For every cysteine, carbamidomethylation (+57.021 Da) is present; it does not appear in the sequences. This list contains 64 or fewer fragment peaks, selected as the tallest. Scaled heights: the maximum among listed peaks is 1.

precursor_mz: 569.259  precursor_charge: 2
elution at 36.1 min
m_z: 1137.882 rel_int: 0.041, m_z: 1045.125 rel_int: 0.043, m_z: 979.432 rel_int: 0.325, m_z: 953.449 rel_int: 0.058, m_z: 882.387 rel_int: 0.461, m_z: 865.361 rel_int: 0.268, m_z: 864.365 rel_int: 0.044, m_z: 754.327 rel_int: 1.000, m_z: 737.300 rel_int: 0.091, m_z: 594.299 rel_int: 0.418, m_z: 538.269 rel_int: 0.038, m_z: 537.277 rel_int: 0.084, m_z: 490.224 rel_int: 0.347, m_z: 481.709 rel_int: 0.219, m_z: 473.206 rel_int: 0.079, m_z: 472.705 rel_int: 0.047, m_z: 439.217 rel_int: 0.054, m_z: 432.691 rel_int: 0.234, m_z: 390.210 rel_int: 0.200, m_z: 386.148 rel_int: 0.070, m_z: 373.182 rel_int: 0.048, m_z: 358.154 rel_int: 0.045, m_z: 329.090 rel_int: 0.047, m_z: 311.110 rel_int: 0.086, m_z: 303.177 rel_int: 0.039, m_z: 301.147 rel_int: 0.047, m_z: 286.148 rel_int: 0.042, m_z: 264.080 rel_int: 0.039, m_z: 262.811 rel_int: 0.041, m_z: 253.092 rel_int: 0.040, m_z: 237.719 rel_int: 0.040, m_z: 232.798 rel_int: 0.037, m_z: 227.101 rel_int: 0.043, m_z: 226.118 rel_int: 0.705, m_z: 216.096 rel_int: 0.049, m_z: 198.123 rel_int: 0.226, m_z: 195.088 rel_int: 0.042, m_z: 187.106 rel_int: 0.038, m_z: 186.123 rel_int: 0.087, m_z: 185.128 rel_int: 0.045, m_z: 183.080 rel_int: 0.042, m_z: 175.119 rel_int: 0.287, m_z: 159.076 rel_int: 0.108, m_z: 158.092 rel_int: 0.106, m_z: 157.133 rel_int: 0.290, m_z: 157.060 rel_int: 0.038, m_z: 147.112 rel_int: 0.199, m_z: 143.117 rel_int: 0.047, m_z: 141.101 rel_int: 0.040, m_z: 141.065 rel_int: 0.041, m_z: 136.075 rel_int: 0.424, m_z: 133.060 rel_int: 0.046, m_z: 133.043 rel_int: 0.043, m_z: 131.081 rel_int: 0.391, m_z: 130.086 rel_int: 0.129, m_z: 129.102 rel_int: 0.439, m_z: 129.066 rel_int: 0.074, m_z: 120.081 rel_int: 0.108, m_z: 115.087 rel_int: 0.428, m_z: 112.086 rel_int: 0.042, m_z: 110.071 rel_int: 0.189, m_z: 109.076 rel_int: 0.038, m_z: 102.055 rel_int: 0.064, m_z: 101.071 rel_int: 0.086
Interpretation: SAPQCGFSQR
Est. probability: 99%
Elemental formula: C46H72N16O16S | Calculated monoisotopic mass: 1136.5033 Da | Intensity explained: 63% | Bond coverage: 8 of 9 | Order not shown by the fragments: S1-A2
Fragment assignments: 754.327 y6, 226.118 int PQ, 882.387 y7, 594.299 y5, 131.081 a2, 490.224 y8²⁺, 979.432 y8, 175.119 y1, 865.361 y7-NH3, 432.691 y7-H2O²⁺, 198.123 int PQ-CO, 481.709 y8-NH3²⁺, 390.210 y3, 120.081 imm(F), 159.076 b2, 158.092 y1-NH3, 737.300 y6-NH3, 101.071 imm(Q), 537.277 y4, 386.148 int PQC, 216.096 int SQ, 373.182 y3-NH3, 133.043 imm(C(cam)), 286.148 y2-NH3, 112.086 imm(R-NH3), 141.065 b2-H2O, 303.177 y2

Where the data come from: The sample comes from Arabidopsis thaliana. Experimental condition: genotype: FER-GFP transgenic; treatment: FER-GFP pull-down. Digestion: trypsin. For these measurements the instrument was Q Exactive Plus and fragmentation was done by HCD.